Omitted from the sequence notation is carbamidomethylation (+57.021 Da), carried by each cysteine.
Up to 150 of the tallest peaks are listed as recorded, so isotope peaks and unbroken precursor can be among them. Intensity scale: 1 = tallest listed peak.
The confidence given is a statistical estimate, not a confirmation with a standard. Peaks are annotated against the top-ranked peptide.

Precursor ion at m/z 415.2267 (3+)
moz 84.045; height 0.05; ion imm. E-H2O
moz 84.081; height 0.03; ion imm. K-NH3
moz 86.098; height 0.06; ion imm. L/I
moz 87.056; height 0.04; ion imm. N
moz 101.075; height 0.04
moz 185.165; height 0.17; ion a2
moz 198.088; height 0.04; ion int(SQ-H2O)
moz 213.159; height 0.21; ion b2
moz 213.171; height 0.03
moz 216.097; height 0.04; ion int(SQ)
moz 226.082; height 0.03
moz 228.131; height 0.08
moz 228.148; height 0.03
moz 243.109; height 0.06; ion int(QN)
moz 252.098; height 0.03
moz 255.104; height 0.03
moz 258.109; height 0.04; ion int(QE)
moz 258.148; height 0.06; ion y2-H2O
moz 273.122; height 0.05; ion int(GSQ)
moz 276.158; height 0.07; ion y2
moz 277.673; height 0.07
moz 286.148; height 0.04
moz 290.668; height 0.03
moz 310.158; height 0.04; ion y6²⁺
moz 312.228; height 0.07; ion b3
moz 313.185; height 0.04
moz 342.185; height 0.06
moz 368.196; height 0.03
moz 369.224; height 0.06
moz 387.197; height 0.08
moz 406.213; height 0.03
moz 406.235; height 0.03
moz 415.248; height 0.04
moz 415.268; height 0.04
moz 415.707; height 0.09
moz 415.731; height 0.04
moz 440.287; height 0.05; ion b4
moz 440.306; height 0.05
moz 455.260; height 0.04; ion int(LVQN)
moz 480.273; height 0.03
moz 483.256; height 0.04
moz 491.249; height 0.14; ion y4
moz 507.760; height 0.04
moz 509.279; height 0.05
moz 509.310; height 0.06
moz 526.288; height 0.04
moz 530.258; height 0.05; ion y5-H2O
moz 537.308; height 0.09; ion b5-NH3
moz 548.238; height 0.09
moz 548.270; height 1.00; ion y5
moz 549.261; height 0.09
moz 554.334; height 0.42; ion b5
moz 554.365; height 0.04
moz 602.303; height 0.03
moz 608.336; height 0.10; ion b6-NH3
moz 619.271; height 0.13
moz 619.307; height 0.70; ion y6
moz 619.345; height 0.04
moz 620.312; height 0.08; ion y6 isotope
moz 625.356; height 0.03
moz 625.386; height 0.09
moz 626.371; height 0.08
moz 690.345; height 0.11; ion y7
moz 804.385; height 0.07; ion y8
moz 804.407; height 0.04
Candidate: VLVQNAAGSQEK
Chance of being right: 0.99
Modified residues: none; Precursor mass error: +1.2 ppm; Backbone bonds with an ion: 8 of 11; Species: Homo sapiens; Precursor neutral mass: 1242.658 Da; Stretches of unproven order: V1-L2, S9-Q10, E11-K12

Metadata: Source organism: Homo sapiens. Deep one-shot shotgun proteome profiling of an adult human dermal fibroblast cell line using a two-meter monolithic silica C18 capillary column without prefractionation. Triplicate measurements were merged to build a customised protein database for a project on iPS cells. Cleavage enzyme: trypsin. These spectra were measured on TripleTOF 5600.